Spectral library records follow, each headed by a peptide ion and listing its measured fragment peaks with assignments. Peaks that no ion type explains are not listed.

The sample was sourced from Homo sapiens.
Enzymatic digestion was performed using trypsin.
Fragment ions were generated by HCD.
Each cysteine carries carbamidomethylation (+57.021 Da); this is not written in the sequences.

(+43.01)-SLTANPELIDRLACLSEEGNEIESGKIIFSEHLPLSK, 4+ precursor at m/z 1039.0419
129.102 13 y(1)-H2O
145.097 4 int TA-CO
147.113 6 y(1)
173.092 6 int TA
173.128 10 int LS-CO
186.124 4 int GK
187.144 3 int LT-CO
197.128 5 int LT-H2O
201.124 7 int LS
211.144 4 int LP
215.139 6 int LT
216.134 4 a(2)
226.118 39 b(2)-H2O
227.102 6 int PE
234.145 16 y(2)
244.129 11 b(2)
287.134 12 int TAN
298.176 6 int PLS
317.182 5 a(3)
327.166 63 b(3)-H2O
340.186 7 int PEL
345.176 29 b(3)
347.229 3 y(3)
398.203 48 b(4)-H2O
400.219 3 int LTAN
416.213 9 b(4)
426.271 6 y(4)-H2O
444.281 100 y(4)
467.223 5 int SEHL
513.227 3 b(5)-NH3
557.365 13 y(5)
694.423 8 y(6)
778.446 6 y(14)++
842.965 4 y(15)++
899.511 4 y(16)++
910.497 9 y(8)
1049.565 6 y(19)++
1057.569 14 y(9)
1114.085 3 y(20)++
1170.655 14 y(10)
1208.624 19 y(32)+++
1222.122 4 y(22)++
1222.622 8 y(22)++ isotope
1246.635 4 y(33)+++
1246.971 15 y(33)+++ isotope
1283.734 12 y(11)
1358.679 5 y(24)++
1468.863 6 y(13)
1555.883 7 y(14)
1684.935 6 y(15)
Assignment confidence: very high, 99%

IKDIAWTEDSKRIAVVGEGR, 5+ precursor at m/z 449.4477
158.092 7 y(1)-NH3
159.091 56 imm(W)
175.119 18 y(1)
215.114 8 y(2)-NH3
232.140 69 y(2)
242.185 12 b(2)
329.218 7 a(3)
343.163 10 int VGEG
357.214 14 b(3)
361.183 10 y(3)
385.207 17 int VVGE
418.204 100 y(4)
428.250 21 int KDIA
470.298 8 b(4)
506.276 13 y(14)+++
506.609 15 y(14)+++ isotope
517.272 34 y(5)
542.830 7 y(10)++
568.301 8 y(15)+++
586.349 36 y(11)++
616.343 14 y(6)
635.352 36 y(12)-NH3++
643.860 34 y(12)++
687.375 10 y(7)
699.378 8 y(13)-H2O++
699.870 8 y(13)-NH3++
708.382 30 y(13)++
758.907 25 y(14)++
759.409 27 y(14)++ isotope
Assignment confidence: very high, 99%